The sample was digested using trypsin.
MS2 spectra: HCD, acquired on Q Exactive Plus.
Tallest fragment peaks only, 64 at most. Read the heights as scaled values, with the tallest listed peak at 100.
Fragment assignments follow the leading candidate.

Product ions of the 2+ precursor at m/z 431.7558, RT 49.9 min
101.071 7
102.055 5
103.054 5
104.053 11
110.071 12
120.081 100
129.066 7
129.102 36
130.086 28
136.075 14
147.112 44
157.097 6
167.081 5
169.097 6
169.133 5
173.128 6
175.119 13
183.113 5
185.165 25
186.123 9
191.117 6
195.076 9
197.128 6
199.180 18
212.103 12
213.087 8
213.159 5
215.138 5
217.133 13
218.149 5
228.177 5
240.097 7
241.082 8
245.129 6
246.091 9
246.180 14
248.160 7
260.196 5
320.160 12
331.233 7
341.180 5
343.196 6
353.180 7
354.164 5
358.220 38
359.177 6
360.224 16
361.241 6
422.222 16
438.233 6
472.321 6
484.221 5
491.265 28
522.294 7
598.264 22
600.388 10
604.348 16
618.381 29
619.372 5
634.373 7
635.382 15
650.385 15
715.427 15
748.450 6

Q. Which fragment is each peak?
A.
- 147.112: y1+ +K
- 260.196: y2+ +I
- 361.241: y3+ +T
- 618.381: y6+ +SAV
- 715.427: y7+ +P
- 358.220: y7++
- 245.129: b2+ +FP
- 129.102: y1-H2O+
- 130.086: y1-NH3+
- 217.133: a2+
- 120.081: Imm-F

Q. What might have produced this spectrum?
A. FPSAVTIK
Confidence: 0.98

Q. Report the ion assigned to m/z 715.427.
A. The annotation at m/z 715.427 is y7+, which stands for the last 7 residues (PSAVTIK), charge 1+.

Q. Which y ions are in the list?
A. y1, y2, y3, y6 and y7.

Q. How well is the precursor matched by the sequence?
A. Against the calculated m/z of 431.7553, the error is +1.2 ppm.